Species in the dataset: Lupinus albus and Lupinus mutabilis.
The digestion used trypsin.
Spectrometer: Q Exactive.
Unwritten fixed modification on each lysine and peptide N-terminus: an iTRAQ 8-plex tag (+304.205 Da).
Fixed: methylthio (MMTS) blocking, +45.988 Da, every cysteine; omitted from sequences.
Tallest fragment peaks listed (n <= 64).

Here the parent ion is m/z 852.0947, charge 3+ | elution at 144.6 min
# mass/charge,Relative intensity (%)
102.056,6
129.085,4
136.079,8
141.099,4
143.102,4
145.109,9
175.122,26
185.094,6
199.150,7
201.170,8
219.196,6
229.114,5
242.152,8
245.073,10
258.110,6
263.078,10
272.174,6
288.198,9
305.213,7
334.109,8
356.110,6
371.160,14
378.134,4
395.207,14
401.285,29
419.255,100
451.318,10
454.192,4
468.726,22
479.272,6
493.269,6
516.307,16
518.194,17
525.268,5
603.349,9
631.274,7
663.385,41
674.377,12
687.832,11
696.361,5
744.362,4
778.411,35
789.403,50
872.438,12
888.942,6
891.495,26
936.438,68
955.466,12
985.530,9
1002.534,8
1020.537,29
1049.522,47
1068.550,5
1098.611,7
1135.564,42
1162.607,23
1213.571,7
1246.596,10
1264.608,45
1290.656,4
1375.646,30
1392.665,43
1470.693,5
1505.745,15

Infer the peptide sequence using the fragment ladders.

Given a precursor m/z of 852.0947 and a charge of 3+, the neutral mass equals 2553.262 Da.

y series, C-terminal residue first, counted from water plus a proton (19.018):
y1 175.122: +156.104 = R
y2 288.198: +113.076 = L/I
y3 401.285: +113.087 = L/I
y5 663.385: +262.100 = tentatively C(+45.99) + L/I, or D + F, or M + M, order unknown
y6 778.411: +115.026 = D
y7 891.495: +113.084 = L/I
y8 1020.537: +129.042 = E
y9 1135.564: +115.027 = D
y10 1264.608: +129.044 = E
y11 1392.665: +128.057 = Q
y12 1505.745: +113.080 = L/I
What remains between the final y ion and the whole peptide (MH+)? 1048.52 = an unresolved gap

b ions read from the N-terminal end; the starting point is a proton (1.007):
b1 419.255: +418.248 = N with the terminal +304.21
b2 516.307: +97.052 = P
b4 674.377: +158.070 = tentatively A + S, or G + T, order unknown
b5 789.403: +115.026 = D
b6 936.438: +147.035 = M(+15.99)
b7 1049.522: +113.084 = L/I
b8 1162.607: +113.085 = L/I
b9 1290.656: +128.049 = Q

From these steps alone: NP(158.070 Da)DM[Oxidation]LLQEDELD(262.100 Da)LLR. I and L are not distinguished.

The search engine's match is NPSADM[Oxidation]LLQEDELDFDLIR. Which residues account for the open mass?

SA accounts for the 158.070 gap (calc. 158.069).
FD accounts for the 262.100 gap (calc. 262.095).
Its calculated mass is 2553.258 Da, and the precursor gives 2553.262.

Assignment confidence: 99%
Assignments: [(419.255, "b1"), (936.438, "b6"), (789.403, "b5"), (1049.522, "b7"), (1264.608, "y10"), (1392.665, "y11"), (1135.564, "y9"), (663.385, "y5"), (778.411, "y6"), (1375.646, "y11-NH3"), (401.285, "y3"), (1020.537, "y8"), (891.495, "y7"), (175.122, "y1"), (1162.607, "b8"), (518.194, "int(PSADM[Oxidation])"), (516.307, "b2"), (1505.745, "y12"), (674.377, "b4"), (872.438, "b6-CH4SO"), (687.832, "y11-H2O++"), (1246.596, "y10-H2O"), (985.530, "b7-CH4SO"), (288.198, "y2"), (1002.534, "y8-H2O"), (334.109, "int(ADM[Oxidation])"), (242.152, "int(LQ)"), (305.213, "whole tag"), (631.274, "int(PSADM[Oxidation]L)"), (1098.611, "b8-CH4SO"), (102.056, "immonium E"), (258.110, "int(QE)"), (744.362, "y12-H2O++"), (1290.656, "b9")]